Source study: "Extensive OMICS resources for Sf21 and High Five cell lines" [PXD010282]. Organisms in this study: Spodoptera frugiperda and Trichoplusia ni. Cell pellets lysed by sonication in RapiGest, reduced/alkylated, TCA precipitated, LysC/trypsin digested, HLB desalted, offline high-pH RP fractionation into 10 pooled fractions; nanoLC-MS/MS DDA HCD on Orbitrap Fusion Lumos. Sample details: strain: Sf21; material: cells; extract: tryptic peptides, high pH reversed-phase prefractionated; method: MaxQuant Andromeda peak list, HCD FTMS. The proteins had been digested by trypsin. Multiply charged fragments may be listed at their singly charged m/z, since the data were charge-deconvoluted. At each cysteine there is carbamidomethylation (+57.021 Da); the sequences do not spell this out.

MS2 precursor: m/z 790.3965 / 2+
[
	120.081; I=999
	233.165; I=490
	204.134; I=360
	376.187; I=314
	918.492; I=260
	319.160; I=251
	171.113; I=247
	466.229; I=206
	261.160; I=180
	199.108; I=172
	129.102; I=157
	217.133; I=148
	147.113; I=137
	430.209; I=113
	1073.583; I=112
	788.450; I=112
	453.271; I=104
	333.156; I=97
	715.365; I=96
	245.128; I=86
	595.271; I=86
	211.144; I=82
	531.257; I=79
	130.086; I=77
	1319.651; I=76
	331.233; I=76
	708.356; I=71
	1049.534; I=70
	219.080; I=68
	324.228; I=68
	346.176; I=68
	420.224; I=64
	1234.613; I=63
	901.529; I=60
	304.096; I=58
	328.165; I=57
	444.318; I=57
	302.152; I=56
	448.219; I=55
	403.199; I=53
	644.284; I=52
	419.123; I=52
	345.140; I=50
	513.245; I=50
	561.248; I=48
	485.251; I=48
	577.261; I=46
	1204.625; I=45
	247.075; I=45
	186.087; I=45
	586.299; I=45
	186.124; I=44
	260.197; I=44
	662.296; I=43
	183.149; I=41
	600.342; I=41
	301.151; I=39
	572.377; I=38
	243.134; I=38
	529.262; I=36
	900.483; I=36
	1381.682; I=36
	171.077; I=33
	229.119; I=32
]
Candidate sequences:
- TPFGQMPLLEFDGK (confidence 0.99)
Formula: C73H110N16O21S; Calculated monoisotopic mass: 1578.7752 Da; Mass error: +2.0 ppm; Share of listed intensity explained: 70%; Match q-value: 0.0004; Neutral mass: 1578.778 Da
Identified fragments:
ion	m/z
y1 +K	147.113
y2 +G	204.134
y3 +D	319.160
y4 +F	466.229
y5 +E	595.271
y6 +L	708.356
y8 +PL	918.492
y9 +M	1049.534
y11 +GQ	1234.613
y12 +F	1381.682
b2 +TP	199.108
b3 +F	346.176
b4 +G	403.199
b5 +Q	531.257
b6 +M	662.296
y1-H2O	129.102
y1-NH3	130.086
y2-H2O	186.124
y3-H2O	301.151
y4-H2O	448.219
y5-H2O	577.261
y8-H2O	900.483
b3-H2O	328.165
b5-H2O	513.245
b6-H2O	644.284
a2	171.113
internal-PL-CO	183.149
internal-GQ	186.087
internal-PL	211.144
internal-PF-CO	217.133
internal-LE	243.134
internal-PF	245.128
internal-PFG	302.152
internal-PLL	324.228
internal-FGQ	333.156
internal-PFGQ	430.209
internal-PLLE	453.271
internal-PFGQM	561.248
internal-PLLEF	600.342
internal-PLLEFD	715.365
Imm-F	120.081